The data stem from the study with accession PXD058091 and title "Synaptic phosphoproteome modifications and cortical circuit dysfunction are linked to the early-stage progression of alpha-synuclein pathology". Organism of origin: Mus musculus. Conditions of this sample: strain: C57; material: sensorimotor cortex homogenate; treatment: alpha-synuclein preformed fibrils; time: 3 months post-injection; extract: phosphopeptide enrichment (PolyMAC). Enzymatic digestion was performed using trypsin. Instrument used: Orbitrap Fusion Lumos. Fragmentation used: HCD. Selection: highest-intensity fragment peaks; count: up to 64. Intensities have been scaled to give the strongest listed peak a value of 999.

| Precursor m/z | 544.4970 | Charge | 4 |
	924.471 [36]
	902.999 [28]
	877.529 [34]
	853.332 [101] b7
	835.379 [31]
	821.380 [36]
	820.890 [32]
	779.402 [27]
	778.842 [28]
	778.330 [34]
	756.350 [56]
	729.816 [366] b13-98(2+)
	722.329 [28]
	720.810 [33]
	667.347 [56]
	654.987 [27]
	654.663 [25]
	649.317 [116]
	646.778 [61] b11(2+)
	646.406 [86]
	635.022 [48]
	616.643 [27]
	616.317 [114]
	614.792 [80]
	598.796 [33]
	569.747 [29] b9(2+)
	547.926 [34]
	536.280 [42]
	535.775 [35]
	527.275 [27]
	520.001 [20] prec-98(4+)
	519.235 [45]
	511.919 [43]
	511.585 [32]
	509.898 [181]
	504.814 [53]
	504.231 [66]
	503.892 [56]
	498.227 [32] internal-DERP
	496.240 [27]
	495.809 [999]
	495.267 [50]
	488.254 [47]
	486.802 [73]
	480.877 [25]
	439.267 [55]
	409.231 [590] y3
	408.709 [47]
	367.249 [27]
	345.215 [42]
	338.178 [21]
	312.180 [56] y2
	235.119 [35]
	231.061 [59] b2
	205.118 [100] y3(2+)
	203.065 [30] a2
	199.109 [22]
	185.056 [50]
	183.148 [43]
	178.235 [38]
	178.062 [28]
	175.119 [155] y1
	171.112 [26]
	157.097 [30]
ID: DDTSRYDERPGPS(ph)PLPHR
Confidence: 99%
Molecular formula: C88H136N29O34P
Explained intensity: 33%
Bonds covered: 7 of 17
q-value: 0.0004
Source protein: U1 small nuclear ribonucleoprotein 70 kDa (Snrnp70, Q62376)
Residues: 214-231
Protein's organism: Mus musculus
Precursor neutral mass: 2173.959 Da